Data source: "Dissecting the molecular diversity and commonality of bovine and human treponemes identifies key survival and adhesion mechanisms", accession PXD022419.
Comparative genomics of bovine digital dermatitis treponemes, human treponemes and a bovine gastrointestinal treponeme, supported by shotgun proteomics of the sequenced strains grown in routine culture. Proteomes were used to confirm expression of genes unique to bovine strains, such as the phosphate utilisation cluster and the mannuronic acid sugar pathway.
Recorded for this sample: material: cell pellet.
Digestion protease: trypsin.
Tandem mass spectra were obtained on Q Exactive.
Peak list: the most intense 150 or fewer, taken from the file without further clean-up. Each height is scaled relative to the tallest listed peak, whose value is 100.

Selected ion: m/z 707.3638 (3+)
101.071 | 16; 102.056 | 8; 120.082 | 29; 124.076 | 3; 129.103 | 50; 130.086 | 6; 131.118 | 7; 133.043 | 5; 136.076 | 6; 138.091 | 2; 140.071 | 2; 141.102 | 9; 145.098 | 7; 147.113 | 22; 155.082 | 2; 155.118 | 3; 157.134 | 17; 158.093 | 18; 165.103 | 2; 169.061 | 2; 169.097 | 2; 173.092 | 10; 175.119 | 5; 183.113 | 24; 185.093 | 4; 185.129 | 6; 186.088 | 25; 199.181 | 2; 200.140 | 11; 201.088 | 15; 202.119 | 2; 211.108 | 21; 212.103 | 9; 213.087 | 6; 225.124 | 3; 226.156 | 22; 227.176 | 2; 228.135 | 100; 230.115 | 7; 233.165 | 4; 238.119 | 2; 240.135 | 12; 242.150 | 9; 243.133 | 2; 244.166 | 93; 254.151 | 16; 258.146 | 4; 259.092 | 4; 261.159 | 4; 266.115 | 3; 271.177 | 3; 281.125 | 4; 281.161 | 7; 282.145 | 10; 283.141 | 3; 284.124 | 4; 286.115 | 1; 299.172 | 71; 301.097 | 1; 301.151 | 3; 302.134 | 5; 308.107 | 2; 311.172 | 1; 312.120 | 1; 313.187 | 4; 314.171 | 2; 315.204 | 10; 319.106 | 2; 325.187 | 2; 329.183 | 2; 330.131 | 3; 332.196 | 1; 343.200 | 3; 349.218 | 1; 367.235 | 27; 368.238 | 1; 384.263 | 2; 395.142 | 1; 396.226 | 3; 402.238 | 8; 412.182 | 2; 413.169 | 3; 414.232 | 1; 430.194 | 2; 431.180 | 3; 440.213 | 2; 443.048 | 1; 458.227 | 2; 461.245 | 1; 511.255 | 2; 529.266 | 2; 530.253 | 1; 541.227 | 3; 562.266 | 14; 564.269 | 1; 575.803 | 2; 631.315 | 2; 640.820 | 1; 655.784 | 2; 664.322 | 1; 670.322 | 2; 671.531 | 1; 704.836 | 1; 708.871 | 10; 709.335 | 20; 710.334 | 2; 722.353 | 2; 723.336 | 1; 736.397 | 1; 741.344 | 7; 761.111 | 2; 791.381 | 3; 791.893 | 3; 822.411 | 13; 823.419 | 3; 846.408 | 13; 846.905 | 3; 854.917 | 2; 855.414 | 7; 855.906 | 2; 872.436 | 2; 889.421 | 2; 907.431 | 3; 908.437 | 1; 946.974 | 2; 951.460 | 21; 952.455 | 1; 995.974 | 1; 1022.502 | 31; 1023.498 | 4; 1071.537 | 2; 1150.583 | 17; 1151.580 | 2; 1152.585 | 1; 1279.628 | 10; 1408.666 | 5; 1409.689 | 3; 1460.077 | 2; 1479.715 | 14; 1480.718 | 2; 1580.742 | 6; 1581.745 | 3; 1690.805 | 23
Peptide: INAIQTAEEKAELFC[+57.0215]SAPK, 99%
Elemental formula: C92H150N24O31S | Calculated monoisotopic mass: 2119.0620 Da | Precursor error: +3.6 ppm | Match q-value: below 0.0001 | Residues whose order the peaks leave open: I1-N2
Peak annotations: 101.071 (immonium Q); 102.056 (immonium E); 120.082 (immonium F); 129.103 (y1-H2O); 130.086 (y1-NH3); 133.043 (immonium C(cam)); 141.102 (int AP-CO); 145.098 (int TA-CO); 147.113 (y1); 155.082 (int TA-H2O); 157.134 (int AI-CO); 158.093 (int NA-CO); 169.097 (int AP); 173.092 (int TA); 185.129 (int AI); 186.088 (int NA); 200.140 (a2); 201.088 (int AE); 202.119 (int QT-CO); 211.108 (b2-NH3); 212.103 (int QT-H2O); 225.124 (int EL-H2O); 226.156 (y2-H2O); 228.135 (b2); 230.115 (int QT); 233.165 (int LF-CO); 240.135 (int EK-H2O); 242.150 (int IQ); 243.133 (int EL); 244.166 (y2); 258.146 (int EK); 259.092 (int EE); 261.159 (int LF); 271.177 (a3); 281.161 (b3-H2O); 282.145 (b3-NH3); 283.141 (int QTA-H2O); 284.124 (int TAE-H2O); 299.172 (b3); 301.097 (int C[+57.0215]SA-H2O); 301.151 (int QTA); 302.134 (int TAE); 308.107 (int FC[+57.0215]); 311.172 (int EKA-H2O); 312.120 (int AEE-H2O); 313.187 (int AIQ); 314.171 (int AEL); 315.204 (y3); 319.106 (int C[+57.0215]SA); 325.187 (int IQT-H2O); 329.183 (int EKA); 330.131 (int AEE); 343.200 (int IQT); 395.142 (int FC[+57.0215]S); 402.238 (y4); 414.232 (int AIQT); 430.194 (int QTAE); 431.180 (int TAEE); 458.227 (int AEEK); 562.266 (y5); 575.803 (y10++); 631.315 (y11-H2O++); 640.820 (b12-H2O++); 704.836 (y12++); 709.335 (y6); 710.334 (y6 iso1); 822.411 (y7); 823.419 (y7 iso1); 846.408 (y15-NH3++); 846.905 (y15-NH3++ iso1); 854.917 (y15++); 946.974 (y17++); 951.460 (y8); 952.455 (y8 iso1); 1022.502 (y9); 1023.498 (y9 iso1); 1150.583 (y10); 1151.580 (y10 iso1); 1152.585 (y10 iso2); 1279.628 (y11); 1408.666 (y12); 1479.715 (y13); 1480.718 (y13 iso1); 1580.742 (y14); 1581.745 (y14 iso1); 1690.805 (y15-H2O)